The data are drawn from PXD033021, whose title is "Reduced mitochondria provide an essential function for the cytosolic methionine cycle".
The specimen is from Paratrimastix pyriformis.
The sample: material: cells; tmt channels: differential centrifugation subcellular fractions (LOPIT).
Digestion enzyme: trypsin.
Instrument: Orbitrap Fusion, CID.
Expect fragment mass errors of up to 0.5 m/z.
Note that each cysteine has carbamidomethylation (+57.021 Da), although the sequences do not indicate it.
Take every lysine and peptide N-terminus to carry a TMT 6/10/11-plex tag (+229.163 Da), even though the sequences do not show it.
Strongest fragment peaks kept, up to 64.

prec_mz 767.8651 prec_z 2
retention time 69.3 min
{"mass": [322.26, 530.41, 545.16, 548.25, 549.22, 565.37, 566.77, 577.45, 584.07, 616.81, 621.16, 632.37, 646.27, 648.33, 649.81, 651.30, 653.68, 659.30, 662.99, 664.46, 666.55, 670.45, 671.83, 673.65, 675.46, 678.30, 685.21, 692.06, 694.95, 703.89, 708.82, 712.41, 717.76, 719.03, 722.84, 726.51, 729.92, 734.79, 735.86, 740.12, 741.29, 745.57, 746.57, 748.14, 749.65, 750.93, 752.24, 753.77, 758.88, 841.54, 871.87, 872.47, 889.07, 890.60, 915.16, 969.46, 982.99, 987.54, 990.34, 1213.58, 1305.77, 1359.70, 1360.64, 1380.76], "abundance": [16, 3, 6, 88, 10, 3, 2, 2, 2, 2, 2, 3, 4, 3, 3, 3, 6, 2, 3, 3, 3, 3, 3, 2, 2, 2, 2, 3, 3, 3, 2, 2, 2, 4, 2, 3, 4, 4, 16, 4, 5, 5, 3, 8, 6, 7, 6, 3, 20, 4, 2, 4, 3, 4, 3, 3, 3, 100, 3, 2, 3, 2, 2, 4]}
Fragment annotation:
322.26 → y2 +FR
548.25 → y4 +PE
990.34 → y8
545.16 → b3 +ADQ(+0.98)
987.54 → b7
1213.58 → b9 +PE
1360.64 → b10 +F
726.51 → b5-NH3
969.46 → b7-H2O
758.88 → parent-H2O++
549.22 → y4 iso1
Hits:
* ADQ(+0.98)TPEDPEFR, 95%
PTMs: deamidation on Q3
Chemical formula: C63[13C]4H100N15[15N]O25
Theoretical neutral mass: 1533.7150 Da
Mass error: +0.4 ppm
Matched intensity: 57%
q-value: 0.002
Organism: Paratrimastix pyriformis